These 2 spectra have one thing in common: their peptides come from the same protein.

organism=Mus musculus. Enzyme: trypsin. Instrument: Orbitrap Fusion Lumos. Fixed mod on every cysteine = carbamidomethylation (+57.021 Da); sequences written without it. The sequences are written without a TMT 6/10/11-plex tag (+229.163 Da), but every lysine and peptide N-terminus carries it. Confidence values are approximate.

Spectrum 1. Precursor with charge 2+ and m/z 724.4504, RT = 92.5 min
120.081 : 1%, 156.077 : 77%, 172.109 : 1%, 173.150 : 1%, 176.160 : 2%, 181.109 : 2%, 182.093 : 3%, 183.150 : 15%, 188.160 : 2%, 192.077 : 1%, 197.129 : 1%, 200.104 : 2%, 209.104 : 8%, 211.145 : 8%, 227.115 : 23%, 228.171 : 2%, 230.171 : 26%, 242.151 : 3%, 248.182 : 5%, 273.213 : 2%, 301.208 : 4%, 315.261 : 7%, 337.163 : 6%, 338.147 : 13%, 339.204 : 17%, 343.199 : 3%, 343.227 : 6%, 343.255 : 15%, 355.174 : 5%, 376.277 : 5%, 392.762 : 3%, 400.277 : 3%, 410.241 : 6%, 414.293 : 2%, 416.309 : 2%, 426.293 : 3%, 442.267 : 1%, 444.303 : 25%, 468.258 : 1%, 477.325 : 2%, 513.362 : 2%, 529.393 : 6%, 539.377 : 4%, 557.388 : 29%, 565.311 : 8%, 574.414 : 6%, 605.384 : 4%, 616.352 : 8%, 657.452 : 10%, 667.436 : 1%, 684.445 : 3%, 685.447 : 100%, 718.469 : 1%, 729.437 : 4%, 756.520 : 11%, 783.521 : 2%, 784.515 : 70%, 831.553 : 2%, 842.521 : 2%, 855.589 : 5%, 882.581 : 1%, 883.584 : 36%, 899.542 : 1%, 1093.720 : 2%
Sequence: LTIQVVPIQAH [99%]
Peaks accounted for:
156.077  y1
172.109  int. QA-CO
183.150  int. PI-CO
197.129  int. VP
200.104  int. QA
209.104  y2-H2O
211.145  int. PI
227.115  y2
230.171  intact tag
242.151  int. IQ
315.261  a1
337.163  y3-H2O
338.147  y3-NH3
339.204  int. PIQ
343.199  int. TIQ
343.255  b1
355.174  y3
410.241  int. PIQA
416.309  a2
426.293  b2-H2O
442.267  int. TIQV
444.303  b2
468.258  y4
529.393  a3
539.377  b3-H2O
557.388  b3
565.311  y5
657.452  a4
667.436  b4-H2O
685.447  b4
756.520  a5
784.515  b5
855.589  a6
883.584  b6
1093.720  b8

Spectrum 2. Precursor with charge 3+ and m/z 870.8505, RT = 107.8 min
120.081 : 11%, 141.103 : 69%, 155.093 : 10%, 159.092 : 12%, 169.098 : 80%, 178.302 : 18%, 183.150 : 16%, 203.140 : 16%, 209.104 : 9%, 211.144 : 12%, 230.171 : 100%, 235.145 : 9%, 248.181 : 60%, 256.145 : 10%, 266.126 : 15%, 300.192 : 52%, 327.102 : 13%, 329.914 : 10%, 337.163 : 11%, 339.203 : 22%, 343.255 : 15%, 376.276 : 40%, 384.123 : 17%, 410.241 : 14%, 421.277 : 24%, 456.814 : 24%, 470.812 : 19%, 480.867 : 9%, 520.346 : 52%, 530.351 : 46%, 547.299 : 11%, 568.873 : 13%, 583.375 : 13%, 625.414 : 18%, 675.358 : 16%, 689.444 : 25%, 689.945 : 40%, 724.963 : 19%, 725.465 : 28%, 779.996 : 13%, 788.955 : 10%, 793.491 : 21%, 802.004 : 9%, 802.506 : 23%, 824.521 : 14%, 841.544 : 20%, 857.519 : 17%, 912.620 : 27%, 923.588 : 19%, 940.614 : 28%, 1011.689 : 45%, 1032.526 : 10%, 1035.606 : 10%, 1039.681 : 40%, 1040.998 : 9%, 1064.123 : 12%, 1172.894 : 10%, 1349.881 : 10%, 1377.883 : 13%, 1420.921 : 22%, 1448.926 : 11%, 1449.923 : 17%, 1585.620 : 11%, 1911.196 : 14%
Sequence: RLTIQVVPIQAHQIENGALPAL [95%]
Peaks accounted for:
203.140  y2
230.171  intact tag
300.192  y3
337.163  int. QAH
339.203  int. PIQ
410.241  int. PIQA
421.277  b5 2+
470.812  b6 2+
520.346  b7 2+
547.299  int. PIQAH
568.873  b8 2+
583.375  b3-NH3
625.414  b9 2+
675.358  int. PIQAHQ
689.444  b10 2+
689.945  b10 2+ iso1
724.963  b11 2+
725.465  b11 2+ iso1
793.491  b12 2+
824.521  b5-NH3
841.544  b5
857.519  b13 2+
912.620  a6
923.588  b6-NH3
940.614  b6
1011.689  a7
1035.606  b16 2+
1039.681  b7
1064.123  b17 2+
1349.881  a10
1377.883  b10
1420.921  a11
1448.926  b11
1449.923  b11 iso1

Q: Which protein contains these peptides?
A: Isoform 2 of Glial fibrillary acidic protein (Gfap, P03995-2).

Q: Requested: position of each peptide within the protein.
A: RLTIQVVPIQAHQIENGALPAL (406-427), LTIQVVPIQAH (407-417).

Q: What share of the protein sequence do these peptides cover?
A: Coverage by residue: 22 of 428 (5%).